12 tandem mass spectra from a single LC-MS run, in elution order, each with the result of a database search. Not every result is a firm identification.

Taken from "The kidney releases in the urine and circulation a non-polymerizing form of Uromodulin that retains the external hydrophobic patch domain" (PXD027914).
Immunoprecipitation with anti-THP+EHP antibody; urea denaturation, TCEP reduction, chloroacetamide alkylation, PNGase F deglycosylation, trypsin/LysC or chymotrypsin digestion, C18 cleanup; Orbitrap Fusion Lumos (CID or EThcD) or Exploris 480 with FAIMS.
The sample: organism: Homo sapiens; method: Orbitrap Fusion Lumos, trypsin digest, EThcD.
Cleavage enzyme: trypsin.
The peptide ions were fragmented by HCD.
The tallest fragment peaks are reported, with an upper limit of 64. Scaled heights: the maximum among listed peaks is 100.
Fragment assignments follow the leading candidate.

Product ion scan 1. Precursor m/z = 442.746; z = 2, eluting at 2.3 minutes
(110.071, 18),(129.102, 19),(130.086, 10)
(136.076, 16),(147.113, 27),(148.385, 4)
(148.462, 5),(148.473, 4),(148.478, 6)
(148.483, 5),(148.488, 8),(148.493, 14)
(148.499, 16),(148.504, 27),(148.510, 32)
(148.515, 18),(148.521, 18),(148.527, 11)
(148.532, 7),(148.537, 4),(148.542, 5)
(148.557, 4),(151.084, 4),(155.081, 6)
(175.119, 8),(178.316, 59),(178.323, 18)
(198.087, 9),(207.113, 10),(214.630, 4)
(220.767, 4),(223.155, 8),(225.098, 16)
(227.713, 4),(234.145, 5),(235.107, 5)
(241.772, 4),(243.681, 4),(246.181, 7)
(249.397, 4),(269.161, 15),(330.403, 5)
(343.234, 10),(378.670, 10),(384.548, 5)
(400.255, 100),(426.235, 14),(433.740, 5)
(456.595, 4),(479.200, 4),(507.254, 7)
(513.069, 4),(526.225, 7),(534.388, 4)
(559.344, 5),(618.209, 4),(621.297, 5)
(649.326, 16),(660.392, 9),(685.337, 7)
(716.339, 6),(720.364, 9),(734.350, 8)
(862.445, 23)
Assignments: imm H 110.071; y1-H2O 129.102; y1-NH3 130.086; y1 147.113; b2 225.098; y2 246.181; p-H2O^2+ 433.740; b5 526.225; y5 559.344; b6-H2O 621.297; y6 660.392; b7-H2O 720.364
Proposed sequence: SHTAEIVK (0.75); or anything else (0.25)

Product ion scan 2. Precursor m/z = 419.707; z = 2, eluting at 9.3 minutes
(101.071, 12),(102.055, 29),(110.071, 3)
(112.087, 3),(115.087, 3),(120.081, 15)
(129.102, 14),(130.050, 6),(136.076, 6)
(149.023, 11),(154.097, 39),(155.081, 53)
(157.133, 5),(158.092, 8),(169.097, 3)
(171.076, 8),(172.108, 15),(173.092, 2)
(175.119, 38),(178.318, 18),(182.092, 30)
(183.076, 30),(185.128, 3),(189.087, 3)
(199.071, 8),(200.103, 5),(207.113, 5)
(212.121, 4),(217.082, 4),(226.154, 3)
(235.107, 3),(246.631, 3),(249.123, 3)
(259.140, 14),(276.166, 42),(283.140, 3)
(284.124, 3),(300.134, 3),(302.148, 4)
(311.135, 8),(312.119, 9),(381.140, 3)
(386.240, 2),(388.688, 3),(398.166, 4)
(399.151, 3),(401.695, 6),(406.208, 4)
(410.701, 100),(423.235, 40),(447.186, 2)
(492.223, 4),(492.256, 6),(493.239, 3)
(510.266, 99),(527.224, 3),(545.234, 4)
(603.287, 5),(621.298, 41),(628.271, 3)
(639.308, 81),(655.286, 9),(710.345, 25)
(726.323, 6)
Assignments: a1 101.071; imm E 102.055; imm R-NH3 112.087; imm F 120.081; y1-NH3 158.092; a2 172.108; y1 175.119; b2-H2O 182.092; b2-NH3 183.076; int ES-CO 189.087; int ES-H2O 199.071; b2 200.103; int SF-CO 207.113; int ES 217.082; int SF 235.107; y4-H2O^2+ 246.631; int FT 249.123; y2-NH3 259.140; y2 276.166; b3-H2O 311.135; b3-NH3 312.119; b4-H2O 398.166; b4-NH3 399.151; y3-NH3 406.208; p-H2O^2+ 410.701; y3 423.235; y4-H2O 492.256; y4-NH3 493.239; y4 510.266; b5-H2O 545.234; y5-H2O 621.298; y5 639.308; y6 710.345
Proposed sequence: QAESFTR (0.99)
Modified residues: none
Molecular formula: C35H55N11O13
Bond coverage: 6 of 6
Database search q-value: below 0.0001

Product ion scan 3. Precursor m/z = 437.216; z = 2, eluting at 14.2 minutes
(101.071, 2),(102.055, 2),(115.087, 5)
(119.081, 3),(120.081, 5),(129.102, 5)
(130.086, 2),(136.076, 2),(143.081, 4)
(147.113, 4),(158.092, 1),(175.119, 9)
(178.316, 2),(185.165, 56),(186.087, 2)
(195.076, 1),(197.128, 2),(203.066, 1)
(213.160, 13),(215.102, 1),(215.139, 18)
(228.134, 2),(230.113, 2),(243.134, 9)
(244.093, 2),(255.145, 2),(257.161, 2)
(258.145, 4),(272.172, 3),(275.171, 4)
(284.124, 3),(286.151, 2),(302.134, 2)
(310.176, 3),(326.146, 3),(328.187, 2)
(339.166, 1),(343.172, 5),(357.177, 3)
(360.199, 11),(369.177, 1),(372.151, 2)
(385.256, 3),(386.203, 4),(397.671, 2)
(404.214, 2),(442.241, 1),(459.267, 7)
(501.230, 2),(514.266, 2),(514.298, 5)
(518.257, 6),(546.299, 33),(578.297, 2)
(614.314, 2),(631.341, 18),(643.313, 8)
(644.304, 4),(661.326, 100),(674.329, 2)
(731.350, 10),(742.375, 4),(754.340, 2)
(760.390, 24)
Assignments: imm E 102.055; a2 115.087; b2 143.081; y1-NH3 158.092; y1 175.119; y2-NH3 255.145; y2 272.172; y6-H2O^2+ 357.177; y3 385.256; y4 514.298; y5 674.329; y6 731.350
Proposed sequence: AAGC(cam)ELPR (0.90)
Modified residues: carbamidomethylation on C4
Molecular formula: C35H60N12O12S
Bond coverage: 6 of 7
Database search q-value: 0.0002
Likely co-fragmented peptide: LVDSVGQR, 2+, precursor 437.24. Ions: b2 213.160; b3 328.187; y3 360.199; y4 459.267; y5 546.299; y6 661.326; y7 760.390

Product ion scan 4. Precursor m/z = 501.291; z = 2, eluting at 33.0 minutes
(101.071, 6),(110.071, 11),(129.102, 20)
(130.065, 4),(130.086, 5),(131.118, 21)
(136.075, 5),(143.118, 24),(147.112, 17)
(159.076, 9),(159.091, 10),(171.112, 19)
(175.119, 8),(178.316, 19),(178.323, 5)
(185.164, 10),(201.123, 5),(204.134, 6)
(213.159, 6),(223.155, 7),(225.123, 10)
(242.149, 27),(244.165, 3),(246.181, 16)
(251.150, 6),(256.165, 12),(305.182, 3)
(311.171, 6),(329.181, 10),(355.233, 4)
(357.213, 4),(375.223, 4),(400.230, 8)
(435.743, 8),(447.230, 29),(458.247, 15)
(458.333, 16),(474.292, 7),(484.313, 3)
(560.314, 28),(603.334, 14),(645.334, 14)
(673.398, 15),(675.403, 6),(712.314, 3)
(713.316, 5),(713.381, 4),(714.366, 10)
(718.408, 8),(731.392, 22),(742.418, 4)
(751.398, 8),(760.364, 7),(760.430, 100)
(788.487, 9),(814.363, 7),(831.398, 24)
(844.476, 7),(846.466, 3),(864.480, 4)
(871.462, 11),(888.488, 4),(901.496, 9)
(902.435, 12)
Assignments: imm Q 101.071; y1 175.119; b2-NH3 225.123; b2 242.149; b3-H2O 311.171; b3 329.181; y8-H2O^2+ 435.743; y4 447.230; y5 560.314; y6 673.398; y7-H2O 742.418; y7 760.430; y8-NH3 871.462; y8 888.488
Proposed sequence: LQSLIGSQR (0.99)
Modified residues: none
Molecular formula: C42H76N14O14
Bond coverage: 6 of 8
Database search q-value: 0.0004

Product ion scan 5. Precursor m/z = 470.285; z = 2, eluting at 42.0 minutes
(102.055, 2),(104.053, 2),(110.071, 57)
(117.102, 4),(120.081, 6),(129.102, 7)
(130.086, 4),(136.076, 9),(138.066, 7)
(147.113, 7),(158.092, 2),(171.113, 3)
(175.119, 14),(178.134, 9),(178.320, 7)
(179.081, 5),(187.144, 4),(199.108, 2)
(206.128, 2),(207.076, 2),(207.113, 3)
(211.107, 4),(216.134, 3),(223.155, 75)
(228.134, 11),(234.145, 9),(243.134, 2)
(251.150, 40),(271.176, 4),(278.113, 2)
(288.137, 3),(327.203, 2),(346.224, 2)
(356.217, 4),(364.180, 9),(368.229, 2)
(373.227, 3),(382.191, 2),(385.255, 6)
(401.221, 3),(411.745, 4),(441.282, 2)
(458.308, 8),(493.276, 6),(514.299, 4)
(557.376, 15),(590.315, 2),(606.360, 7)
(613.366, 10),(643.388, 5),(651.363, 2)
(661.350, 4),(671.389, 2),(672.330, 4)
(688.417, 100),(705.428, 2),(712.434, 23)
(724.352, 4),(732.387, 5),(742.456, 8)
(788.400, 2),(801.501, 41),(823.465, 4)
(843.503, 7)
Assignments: imm E 102.055; y1-NH3 158.092; y1 175.119; b2-NH3 211.107; b2 228.134; y2-NH3 271.176; b3 327.203; y3-NH3 368.229; y3 385.255; y7-H2O^2+ 411.745; y4 514.299; y5 613.366; y6 712.434; y7-NH3 823.465
Proposed sequence: VQVVEPLR (0.90)
Modified residues: none
Molecular formula: C42H74N12O12
Bond coverage: 5 of 7
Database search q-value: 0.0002
Likely co-fragmented peptide: HIMVGIIR, 2+, precursor 469.78. Ions: b2 251.150; b3 382.191; y4 458.308; y5 557.376; b6 651.363; y6 688.417; y7 801.501

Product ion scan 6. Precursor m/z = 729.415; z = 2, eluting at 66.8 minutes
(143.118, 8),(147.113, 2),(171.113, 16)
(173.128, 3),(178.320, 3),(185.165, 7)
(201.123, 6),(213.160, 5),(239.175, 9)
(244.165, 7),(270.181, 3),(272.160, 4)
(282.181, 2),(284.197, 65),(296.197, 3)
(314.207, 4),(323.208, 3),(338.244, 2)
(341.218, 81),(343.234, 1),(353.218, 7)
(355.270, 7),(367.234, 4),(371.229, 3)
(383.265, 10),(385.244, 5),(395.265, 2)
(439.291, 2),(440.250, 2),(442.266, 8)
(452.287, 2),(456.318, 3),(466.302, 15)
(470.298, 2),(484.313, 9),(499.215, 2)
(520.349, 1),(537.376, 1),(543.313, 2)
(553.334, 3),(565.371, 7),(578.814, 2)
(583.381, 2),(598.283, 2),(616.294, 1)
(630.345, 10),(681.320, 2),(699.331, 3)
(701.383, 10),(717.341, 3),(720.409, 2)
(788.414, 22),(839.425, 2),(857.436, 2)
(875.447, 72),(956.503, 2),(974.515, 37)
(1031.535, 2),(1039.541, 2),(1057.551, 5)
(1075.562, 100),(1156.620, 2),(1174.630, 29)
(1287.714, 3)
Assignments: no assignments
Proposed sequence: no reliable match

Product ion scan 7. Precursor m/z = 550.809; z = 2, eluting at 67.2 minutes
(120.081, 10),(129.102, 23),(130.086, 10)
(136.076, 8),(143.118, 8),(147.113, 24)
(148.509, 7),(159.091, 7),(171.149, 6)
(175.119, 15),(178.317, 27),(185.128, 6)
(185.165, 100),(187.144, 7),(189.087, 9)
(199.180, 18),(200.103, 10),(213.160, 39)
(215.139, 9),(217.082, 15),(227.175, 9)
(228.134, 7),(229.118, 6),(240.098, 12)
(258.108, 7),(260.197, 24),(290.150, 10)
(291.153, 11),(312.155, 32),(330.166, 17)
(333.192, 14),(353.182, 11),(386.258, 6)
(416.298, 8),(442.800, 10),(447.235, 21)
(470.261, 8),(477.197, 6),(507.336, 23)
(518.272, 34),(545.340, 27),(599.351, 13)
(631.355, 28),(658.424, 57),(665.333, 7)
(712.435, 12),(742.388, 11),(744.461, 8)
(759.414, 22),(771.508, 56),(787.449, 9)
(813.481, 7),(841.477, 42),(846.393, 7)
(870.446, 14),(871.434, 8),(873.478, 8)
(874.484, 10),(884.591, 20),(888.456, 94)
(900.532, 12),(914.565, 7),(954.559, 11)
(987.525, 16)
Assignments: y1-H2O 129.102; y1-NH3 130.086; y1 147.113; imm W 159.091; a2 185.165; b2 213.160; y2 333.192; y3 447.235; b4 470.261; y4 518.272; y5 631.355; y6-NH3 742.388; y6 759.414; y7-H2O 870.446; y7-NH3 871.434; y7 888.456; y8 987.525
Proposed sequence: LVEQLANWK (0.99)
Modified residues: none
Molecular formula: C51H81N13O14
Bond coverage: 8 of 8
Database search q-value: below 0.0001

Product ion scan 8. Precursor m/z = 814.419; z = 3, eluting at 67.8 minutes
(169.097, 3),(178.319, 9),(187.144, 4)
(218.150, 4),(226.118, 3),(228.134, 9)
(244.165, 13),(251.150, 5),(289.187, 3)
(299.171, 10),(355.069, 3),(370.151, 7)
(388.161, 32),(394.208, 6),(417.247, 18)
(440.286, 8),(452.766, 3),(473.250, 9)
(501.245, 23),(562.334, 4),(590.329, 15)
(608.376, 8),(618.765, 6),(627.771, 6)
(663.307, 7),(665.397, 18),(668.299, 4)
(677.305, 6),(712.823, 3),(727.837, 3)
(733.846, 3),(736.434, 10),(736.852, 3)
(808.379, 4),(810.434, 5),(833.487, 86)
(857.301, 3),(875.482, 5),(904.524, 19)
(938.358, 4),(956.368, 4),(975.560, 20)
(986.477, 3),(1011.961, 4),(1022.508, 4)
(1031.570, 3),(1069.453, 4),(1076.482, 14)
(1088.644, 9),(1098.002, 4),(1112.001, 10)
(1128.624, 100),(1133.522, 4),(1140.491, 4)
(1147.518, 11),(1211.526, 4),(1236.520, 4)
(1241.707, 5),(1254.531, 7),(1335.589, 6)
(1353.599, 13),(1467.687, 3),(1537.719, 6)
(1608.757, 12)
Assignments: int AP 169.097; int PAG 226.118; b2 228.134; y2 244.165; b3 299.171; int PAGPA 394.208; y9^2+ 417.247; y4 440.286; y10^2+ 452.766; y6 608.376; b13-H2O^2+ 618.765; b13^2+ 627.771; y7 665.397; b14-H2O^2+ 668.299; b14^2+ 677.305; b15^2+ 733.846; y8 736.434; y9 833.487; y10 904.524; y11 975.560; y22^2+ 1022.508; y12 1088.644; b13-H2O 1236.520; b13 1254.531; b14-H2O 1335.589; b14 1353.599; b16 1537.719; b17 1608.757
Proposed sequence: LNAVSSGNHGDDSVLAAPAGPAPVPK (0.99)
Modified residues: none
Molecular formula: C105H169N31O36
Bond coverage: 13 of 25
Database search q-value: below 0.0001
Likely co-fragmented peptide: YSHIPGVGSVEAITAK, 2+, precursor 814.94. Ions: y2 218.150; b3 388.161; b4 501.245; y9 875.482; y11 1031.570; y12 1128.624; y13 1241.707

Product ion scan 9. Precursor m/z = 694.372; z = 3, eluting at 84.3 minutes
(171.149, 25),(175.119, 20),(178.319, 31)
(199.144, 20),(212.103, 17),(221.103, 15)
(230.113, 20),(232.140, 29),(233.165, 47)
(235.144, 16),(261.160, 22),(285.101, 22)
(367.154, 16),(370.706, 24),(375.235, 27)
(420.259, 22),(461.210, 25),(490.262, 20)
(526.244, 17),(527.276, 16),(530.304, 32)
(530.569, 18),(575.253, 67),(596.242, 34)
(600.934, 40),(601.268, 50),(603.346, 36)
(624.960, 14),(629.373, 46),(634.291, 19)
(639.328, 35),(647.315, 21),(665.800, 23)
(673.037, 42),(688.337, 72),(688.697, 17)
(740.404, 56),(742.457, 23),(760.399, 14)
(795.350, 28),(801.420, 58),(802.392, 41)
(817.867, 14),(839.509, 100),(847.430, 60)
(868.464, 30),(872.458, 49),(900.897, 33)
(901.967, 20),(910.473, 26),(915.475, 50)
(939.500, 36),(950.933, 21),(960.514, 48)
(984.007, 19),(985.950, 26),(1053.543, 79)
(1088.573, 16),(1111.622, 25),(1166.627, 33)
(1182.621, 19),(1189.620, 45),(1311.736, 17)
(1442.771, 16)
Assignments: y1 175.119; b2-CH4SO 221.103; b2 285.101; y6^2+ 370.706; y3 375.235; y4 490.262; b4 526.244; y9^2+ 527.276; y5 603.346; b5 639.328; p-CH4SO^3+ 673.037; p-NH3^3+ 688.697; y6 740.404; b6 802.392; y7 868.464; b7 915.475; y8 939.500; y9 1053.543; y10 1166.627; y12 1442.771
Proposed sequence: HM(ox)QIIYLINAQHIDSLR (0.99)
Modified residues: oxidation on M2
Molecular formula: C92H149N27O26S
Bond coverage: 13 of 16
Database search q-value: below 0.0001
Likely co-fragmented peptide: HGDSGAAHFIAEHVC(cam)PNVAIINGGDGR, 4+, precursor 693.58. Ions: y2 232.140; y5 461.210; y6 575.253; b7 596.242; y7 688.337; y8 801.420; y9 872.458; y12 1182.621

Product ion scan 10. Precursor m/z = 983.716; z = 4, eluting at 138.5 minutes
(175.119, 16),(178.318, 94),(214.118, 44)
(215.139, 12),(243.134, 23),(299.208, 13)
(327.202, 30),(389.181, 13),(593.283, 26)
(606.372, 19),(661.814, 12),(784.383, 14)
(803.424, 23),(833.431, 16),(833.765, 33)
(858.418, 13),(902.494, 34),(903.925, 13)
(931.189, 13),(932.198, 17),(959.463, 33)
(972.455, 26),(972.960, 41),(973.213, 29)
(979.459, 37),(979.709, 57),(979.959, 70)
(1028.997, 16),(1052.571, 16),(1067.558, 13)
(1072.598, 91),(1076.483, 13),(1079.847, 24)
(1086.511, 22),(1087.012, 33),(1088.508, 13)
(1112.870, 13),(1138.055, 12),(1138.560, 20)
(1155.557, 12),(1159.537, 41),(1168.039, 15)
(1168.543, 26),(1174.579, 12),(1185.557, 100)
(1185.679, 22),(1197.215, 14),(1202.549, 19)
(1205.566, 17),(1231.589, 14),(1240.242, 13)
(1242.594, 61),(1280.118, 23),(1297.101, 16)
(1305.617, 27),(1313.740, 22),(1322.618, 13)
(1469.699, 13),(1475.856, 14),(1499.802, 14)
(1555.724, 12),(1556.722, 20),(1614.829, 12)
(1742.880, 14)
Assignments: y1 175.119; y9^2+ 593.283; y10^2+ 661.814; y6 858.418; y14^2+ 903.925; y7 959.463; y15^2+ 972.455; y15^2+ iso1 972.960; p-NH3^4+ 979.459; p-NH3^4+ iso1 979.709; p-NH3^4+ iso2 979.959; y16^2+ 1028.997; y17^2+ 1086.511; y17^2+ iso1 1087.012; y8 1088.508; y18-NH3^2+ 1159.537; y18^2+ 1168.039; y18^2+ iso1 1168.543; y9 1185.557; b22-NH3^2+ 1297.101; b22^2+ 1305.617; y10 1322.618
Proposed sequence: GLLEPTRREAGC(cam)EQYDLHQDLQHPETFYMLER (0.90)
Modified residues: carbamidomethylation on C12
Molecular formula: C170H259N49O55S2
Bond coverage: 11 of 31
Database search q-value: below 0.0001

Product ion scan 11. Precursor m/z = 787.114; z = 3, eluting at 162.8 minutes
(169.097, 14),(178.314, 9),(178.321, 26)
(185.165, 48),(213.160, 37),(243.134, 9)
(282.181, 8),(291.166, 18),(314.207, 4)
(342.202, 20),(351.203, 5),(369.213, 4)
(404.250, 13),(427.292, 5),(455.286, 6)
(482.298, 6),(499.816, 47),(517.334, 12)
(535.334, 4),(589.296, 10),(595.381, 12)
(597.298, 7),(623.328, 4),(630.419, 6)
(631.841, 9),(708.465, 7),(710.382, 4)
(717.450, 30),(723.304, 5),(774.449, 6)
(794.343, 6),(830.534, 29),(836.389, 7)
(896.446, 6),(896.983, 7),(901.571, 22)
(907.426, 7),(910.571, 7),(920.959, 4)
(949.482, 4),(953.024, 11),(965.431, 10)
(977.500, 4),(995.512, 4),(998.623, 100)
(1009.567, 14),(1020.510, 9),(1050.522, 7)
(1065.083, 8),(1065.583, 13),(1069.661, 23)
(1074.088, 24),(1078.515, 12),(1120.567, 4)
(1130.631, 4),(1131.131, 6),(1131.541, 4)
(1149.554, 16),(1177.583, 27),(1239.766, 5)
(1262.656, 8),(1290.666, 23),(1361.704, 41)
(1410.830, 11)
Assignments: int AP 169.097; a2 185.165; b2 213.160; int LE 243.134; int LAP 282.181; y3 291.166; a3 314.207; b3 342.202; int PALS 369.213; y4 404.250; a4 427.292; b4 455.286; int PALSL 482.298; y10^2+ 499.816; y5 517.334; y11^2+ 535.334; b11^2+ 589.296; int PALSLL 595.381; y6 630.419; y7 717.450; y16^2+ 774.449; y8 830.534; y9 901.571; y19^2+ 953.024; y10 998.623; y20^2+ 1009.567; y21-H2O^2+ 1065.083; y21-NH3^2+ 1065.583; y11 1069.661; y21^2+ 1074.088; b10 1120.567; y22^2+ 1130.631; y22^2+ iso1 1131.131; b11 1177.583; y13 1239.766; b12 1290.666; b13 1361.704; y15 1410.830
Proposed sequence: VLELLDEHGNGLAPALSLLIGSK (0.50); or VLELLDEHGNGIAPALSLLIGSK (0.50)

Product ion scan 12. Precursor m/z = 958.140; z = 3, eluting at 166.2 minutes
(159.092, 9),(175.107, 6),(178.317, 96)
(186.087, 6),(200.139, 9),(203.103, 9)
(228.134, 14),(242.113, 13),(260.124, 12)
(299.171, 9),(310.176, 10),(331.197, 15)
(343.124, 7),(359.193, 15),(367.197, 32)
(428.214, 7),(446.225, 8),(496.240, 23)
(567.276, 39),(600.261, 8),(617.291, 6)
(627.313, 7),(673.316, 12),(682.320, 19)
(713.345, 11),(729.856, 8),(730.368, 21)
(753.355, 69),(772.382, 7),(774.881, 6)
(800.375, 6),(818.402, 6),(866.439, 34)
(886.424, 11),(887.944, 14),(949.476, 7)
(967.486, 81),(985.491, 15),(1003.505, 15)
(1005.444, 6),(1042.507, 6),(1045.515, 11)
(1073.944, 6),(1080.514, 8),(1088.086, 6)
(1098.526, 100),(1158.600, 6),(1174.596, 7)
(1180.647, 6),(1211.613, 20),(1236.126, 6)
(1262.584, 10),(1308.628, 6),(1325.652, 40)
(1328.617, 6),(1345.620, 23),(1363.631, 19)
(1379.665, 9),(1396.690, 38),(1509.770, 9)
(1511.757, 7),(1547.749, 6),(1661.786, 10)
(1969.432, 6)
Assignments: imm W 159.092; a2 175.107; int AN 186.087; int NL-CO 200.139; b2 203.103; int NL 228.134; b3-H2O 242.113; b3 260.124; int LAN 299.171; y2 310.176; a4 331.197; b4 359.193; y3 367.197; b5-H2O 428.214; b5 446.225; y4 496.240; y5 567.276; b7-NH3 600.261; b7 617.291; b8-NH3 713.345; b8 730.368; y6 753.355; b9-NH3 800.375; y7 866.439; b10-H2O 886.424; y8-H2O 949.476; y8 967.486; b11-H2O 985.491; b11 1003.505; b12-H2O 1042.507; y9-H2O 1080.514; y9 1098.526; y10 1211.613; b14 1262.584; y11-NH3 1308.628; y11 1325.652; b15-H2O 1345.620; b15 1363.631; y12-NH3 1379.665; y12 1396.690; y13 1509.770; b17 1547.749; b18 1661.786
Proposed sequence: TTGVSGNLSSVGSDTLANLMTLWAEGYK (0.99)
Modified residues: none
Molecular formula: C124H198N32O44S
Bond coverage: 20 of 27
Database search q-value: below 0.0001